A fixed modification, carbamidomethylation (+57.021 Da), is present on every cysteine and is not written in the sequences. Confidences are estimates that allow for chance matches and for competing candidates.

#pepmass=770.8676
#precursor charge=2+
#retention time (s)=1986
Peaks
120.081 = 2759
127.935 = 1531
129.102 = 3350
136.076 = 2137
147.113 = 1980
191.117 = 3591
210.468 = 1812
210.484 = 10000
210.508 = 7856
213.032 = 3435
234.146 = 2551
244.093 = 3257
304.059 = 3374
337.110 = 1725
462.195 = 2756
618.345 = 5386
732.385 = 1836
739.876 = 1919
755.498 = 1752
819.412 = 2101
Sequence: AFQDIM(+15.99)SNPSSISK
Estimated probability: 0.90
Other candidates: none in contention
Monoisotopic mass: 1539.7239 Da
Bond coverage: 6 of 13
From protein: Hsp70 interacting protein HIP (HIP, S8GK24)
Measured neutral mass: 1539.721 Da
Peak identities: {"120.08": "immonium F", "129.10": "y1-18", "147.11": "y1", "191.12": "a2", "234.15": "y2", "462.20": "b4", "618.35": "y6", "732.39": "y7", "819.41": "y8"}

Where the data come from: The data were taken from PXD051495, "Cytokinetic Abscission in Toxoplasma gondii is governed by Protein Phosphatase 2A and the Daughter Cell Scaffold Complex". Taxon: Toxoplasma gondii. Protein digestion was performed with trypsin. MS instrument: Q Exactive HF.